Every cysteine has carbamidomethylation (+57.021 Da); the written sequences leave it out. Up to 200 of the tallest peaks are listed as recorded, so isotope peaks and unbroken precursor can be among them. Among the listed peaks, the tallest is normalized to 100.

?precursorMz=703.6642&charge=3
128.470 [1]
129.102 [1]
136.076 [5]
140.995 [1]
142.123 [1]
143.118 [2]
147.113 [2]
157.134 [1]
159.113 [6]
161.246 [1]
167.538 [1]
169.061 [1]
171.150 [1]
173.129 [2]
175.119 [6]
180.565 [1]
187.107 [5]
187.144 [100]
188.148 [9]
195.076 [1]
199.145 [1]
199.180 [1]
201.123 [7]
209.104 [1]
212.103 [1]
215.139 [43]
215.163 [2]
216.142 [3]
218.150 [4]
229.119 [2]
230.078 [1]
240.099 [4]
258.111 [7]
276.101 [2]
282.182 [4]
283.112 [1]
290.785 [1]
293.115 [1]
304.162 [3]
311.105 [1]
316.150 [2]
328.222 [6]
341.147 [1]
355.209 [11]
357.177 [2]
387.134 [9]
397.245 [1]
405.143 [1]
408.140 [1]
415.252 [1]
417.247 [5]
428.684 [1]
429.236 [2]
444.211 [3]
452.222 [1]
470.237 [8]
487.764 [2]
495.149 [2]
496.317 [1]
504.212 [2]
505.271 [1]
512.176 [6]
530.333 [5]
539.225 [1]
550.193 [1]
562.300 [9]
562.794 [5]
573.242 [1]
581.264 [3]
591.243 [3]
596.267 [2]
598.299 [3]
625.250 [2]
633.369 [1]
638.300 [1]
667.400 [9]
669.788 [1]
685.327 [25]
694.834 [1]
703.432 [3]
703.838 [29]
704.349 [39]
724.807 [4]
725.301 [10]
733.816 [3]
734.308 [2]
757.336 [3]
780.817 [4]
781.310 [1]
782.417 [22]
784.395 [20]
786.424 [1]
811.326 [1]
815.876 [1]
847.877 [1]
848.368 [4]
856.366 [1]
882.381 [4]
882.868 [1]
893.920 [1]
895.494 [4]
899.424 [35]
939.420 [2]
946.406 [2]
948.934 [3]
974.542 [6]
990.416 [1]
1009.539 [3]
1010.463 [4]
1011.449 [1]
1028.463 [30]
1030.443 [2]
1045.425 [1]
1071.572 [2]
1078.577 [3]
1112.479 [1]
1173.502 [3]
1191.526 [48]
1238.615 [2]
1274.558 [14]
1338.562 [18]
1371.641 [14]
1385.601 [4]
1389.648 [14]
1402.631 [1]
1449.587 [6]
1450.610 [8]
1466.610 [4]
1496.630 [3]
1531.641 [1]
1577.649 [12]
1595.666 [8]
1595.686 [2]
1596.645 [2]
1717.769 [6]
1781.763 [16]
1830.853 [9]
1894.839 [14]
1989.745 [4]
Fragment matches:
129.10: y1-18
136.08: imm. Y
147.11: y1
159.11: int SV-28
187.11: int SV
187.14: a2
188.15: a2+i
201.12: y2-17
209.10: int HA
215.14: b2
216.14: b2+i
218.15: y2
229.12: int VE
240.10: int EQ-18
258.11: int EQ
276.10: int QM(+15.99)
283.11: int M(+15.99)Y-28
293.12: int YE
311.11: int M(+15.99)Y
316.15: int SVE
328.22: b3
355.21: y3
357.18: int VEQ
387.13: int EQM(+15.99)-18
397.25: b4-18
405.14: int EQM(+15.99)
408.14: int YED
415.25: b4
429.24: int LSVE
444.21: int SVEQ
452.22: y4-18
470.24: y4
496.32: b5-18
504.21: int VEQM(+15.99)
581.26: y5-17
596.27: y10^2
598.30: y5
669.79: y11^2
685.33: y6
724.81: y12-18^2
725.30: y12-17^2
733.82: y12^2
784.40: y7
815.88: y14-64^2
847.88: y14^2
882.87: y15-17^2
899.42: y8
939.42: y16-17^2
1010.46: y9-18
1011.45: y9-17
1028.46: y9
1191.53: y10
1274.56: y11-64
1338.56: y11
1402.63: y12-64
1449.59: y12-17
1466.61: y12
1577.65: y13-18
1595.67: y13
1717.77: y15-64
1781.76: y15
1830.85: y16-64
1894.84: y16
Best hit: TLLSVEQM(+15.99)YEDVSQDHAK
Match confidence: 0.99
Modifications: oxidation on M8
Calculated monoisotopic mass: 2107.9732 Da
Matched intensity: 66%
Bond coverage: 16 of 17
Neutral mass: 2107.971 Da
Stretches of unproven order: T1-L2

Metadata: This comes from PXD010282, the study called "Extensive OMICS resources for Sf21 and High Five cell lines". Species in the dataset: Spodoptera frugiperda and Trichoplusia ni. The sample: strain: High Five; material: cells; extract: tryptic peptides, high pH reversed-phase prefractionated; method: MaxQuant Andromeda peak list, HCD FTMS. Protease: trypsin. Peaks come from MaxQuant's processed lists, in which most multiply charged fragments are given as 1+.